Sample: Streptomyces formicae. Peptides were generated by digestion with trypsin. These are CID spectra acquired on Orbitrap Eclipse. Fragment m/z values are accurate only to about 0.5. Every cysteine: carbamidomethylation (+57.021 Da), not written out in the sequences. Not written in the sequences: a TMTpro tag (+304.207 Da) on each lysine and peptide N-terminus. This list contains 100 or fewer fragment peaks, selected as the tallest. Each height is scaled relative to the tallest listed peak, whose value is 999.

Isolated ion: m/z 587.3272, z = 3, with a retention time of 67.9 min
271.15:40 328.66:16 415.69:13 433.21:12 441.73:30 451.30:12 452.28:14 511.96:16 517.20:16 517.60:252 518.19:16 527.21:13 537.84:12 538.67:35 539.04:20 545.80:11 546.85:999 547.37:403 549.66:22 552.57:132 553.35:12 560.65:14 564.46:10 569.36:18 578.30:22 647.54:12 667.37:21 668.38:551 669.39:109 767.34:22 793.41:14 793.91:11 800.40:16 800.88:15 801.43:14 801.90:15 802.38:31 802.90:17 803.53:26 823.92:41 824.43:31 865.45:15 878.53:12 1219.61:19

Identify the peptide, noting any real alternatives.
FTDPLPEDRPLR
Estimated probability: 99%

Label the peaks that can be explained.
y7^2 = 441.73 | y9^2 = 546.85 | b7^2 = 552.57 | b3 = 668.38 | b3 isotope = 669.39 | y6-18 = 767.34

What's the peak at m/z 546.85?
The annotation at m/z 546.85 is y9^2, which stands for the last 9 residues (PLPEDRPLR), charge 2+.

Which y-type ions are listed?
y7 and y9.